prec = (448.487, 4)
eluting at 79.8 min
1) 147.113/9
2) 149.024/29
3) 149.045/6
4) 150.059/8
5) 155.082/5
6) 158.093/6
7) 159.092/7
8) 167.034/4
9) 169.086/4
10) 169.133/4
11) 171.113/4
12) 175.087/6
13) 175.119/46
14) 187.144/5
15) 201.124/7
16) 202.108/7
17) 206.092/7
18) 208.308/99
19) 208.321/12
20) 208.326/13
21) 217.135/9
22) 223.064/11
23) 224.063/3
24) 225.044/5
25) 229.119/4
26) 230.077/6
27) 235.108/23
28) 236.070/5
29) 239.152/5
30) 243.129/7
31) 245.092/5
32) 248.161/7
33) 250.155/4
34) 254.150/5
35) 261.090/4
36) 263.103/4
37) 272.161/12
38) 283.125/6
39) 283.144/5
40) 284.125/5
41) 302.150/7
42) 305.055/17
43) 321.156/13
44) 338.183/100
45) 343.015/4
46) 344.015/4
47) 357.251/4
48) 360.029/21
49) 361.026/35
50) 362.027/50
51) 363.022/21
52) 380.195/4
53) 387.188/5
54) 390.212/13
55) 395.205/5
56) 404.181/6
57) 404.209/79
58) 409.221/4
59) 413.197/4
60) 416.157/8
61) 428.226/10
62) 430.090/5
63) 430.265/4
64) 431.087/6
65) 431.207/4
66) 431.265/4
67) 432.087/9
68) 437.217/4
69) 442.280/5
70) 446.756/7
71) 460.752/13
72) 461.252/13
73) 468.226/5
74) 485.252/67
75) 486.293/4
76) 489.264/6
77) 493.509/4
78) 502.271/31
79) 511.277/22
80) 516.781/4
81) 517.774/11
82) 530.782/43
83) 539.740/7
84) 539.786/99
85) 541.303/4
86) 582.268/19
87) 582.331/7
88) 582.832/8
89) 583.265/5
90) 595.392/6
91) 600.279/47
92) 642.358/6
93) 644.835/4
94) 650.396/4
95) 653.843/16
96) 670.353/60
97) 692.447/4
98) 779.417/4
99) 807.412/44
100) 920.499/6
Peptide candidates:
#1 [Carbamidomethyl]-VRDIEHLTGLDFYR	uncertain
#2 VRD[Carbamidomethyl]IEHLTGLDFYR	outside chance
Too few site-determining ions to place the modification firmly.
Measured neutral mass: 1789.919 Da
Matched peaks (best match): 175.119 -> y1; 338.183 -> y2; 485.252 -> y3; 243.129 -> y3++; 600.279 -> y4; 428.226 -> b3; 670.353 -> b5; 807.412 -> b6; 404.209 -> b6++; 920.499 -> b7; 460.752 -> b7++; 511.277 -> b8++; 539.786 -> b9++; 653.843 -> b11++; 158.093 -> y1-NH3; 321.156 -> y2-NH3; 468.226 -> y3-NH3; 582.268 -> y4-H2O; 395.205 -> b6-H2O++; 502.271 -> b8-H2O++; 530.782 -> b9-H2O++; 644.835 -> b11-H2O++; 642.358 -> a5; 779.417 -> a6; 171.113 -> int GL; 201.124 -> int DI-CO; 229.119 -> int DI; 235.108 -> int DF-CO; 254.150 -> int LTG-H2O; 263.103 -> int DF; 272.161 -> int LTG; 380.195 -> int IEH; 387.188 -> int TGLD; 409.221 -> int HLTG; 461.252 -> b7++ iso1

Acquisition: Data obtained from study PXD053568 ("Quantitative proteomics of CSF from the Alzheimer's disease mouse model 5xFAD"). The biological source of the sample is Mus musculus. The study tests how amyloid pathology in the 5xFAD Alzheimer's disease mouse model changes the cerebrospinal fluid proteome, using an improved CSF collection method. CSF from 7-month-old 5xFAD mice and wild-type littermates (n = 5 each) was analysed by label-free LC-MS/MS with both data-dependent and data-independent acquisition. Recorded for this sample: material: cerebrospinal fluid. Digest: trypsin. Data were collected with HCD fragmentation on Q Exactive HF.